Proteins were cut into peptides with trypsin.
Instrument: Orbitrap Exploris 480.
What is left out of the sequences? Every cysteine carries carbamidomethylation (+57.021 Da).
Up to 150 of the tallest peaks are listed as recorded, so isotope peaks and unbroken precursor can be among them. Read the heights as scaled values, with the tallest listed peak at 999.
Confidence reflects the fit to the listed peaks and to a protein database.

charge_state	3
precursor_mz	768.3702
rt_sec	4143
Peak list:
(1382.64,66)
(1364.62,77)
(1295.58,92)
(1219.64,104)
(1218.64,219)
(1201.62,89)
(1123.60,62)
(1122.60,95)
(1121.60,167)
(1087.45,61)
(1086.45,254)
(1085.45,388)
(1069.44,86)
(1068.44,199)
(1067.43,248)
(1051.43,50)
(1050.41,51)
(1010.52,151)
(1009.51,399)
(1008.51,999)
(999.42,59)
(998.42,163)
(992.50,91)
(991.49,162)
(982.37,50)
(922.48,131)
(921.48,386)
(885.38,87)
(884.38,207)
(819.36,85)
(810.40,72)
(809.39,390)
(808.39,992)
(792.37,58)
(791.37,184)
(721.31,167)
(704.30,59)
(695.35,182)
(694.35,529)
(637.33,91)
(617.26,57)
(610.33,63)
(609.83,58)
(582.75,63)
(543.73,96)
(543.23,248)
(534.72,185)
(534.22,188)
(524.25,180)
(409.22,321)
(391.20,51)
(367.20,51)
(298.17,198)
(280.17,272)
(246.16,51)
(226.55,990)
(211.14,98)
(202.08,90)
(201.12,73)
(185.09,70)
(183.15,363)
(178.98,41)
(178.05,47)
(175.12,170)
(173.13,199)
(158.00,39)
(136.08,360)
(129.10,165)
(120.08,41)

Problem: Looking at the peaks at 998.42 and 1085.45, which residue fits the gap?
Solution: Gap of 87.03 observed, consistent with residue mass 87.03 for serine (S).

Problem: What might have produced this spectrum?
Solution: KFDENSYNSPISINGLDYAR (99%)

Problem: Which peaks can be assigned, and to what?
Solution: imm F 120.08; imm Y 136.08; internal-IS-28 173.13; y1 175.12; internal-PI-28 183.15; internal-SP 185.09; internal-IS 201.12; internal-NS 202.08; internal-PI 211.14; y2 246.16; internal-SPI-18 280.17; internal-SPI 298.17; b3 391.20; y3 409.22; y4 524.25; b9-18(2+) 534.22; b9-18(2+) iso1 534.72; b9(2+) 543.23; b9(2+) iso1 543.73; b10-18(2+) 582.75; y11(2+) 609.83; y11(2+) iso1 610.33; b5-17 617.26; y5 637.33; y6 694.35; y6 iso1 695.35; b6-17 704.30; b6 721.31; y7-17 791.37; y7-17 iso1 792.37; y7 808.39; y7 iso1 809.39; y7 iso2 810.40; b7 884.38; b7 iso1 885.38; y8 921.48; y8 iso1 922.48; y9-17 991.49; y9-17 iso1 992.50; b8 998.42; b8 iso1 999.42; y9 1008.51; y9 iso1 1009.51; y9 iso2 1010.52; b9-18 1067.43; b9-18 iso1 1068.44; b9-18 iso2 1069.44; b9 1085.45; b9 iso1 1086.45; b9 iso2 1087.45; y10 1121.60; y10 iso1 1122.60; y10 iso2 1123.60; y11-17 1201.62; y11 1218.64; y11 iso1 1219.64; b11 1295.58; b12-18 1364.62

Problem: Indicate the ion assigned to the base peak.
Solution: m/z 1008.51 = y9; the last 9 residues (SINGLDYAR), charge 1+.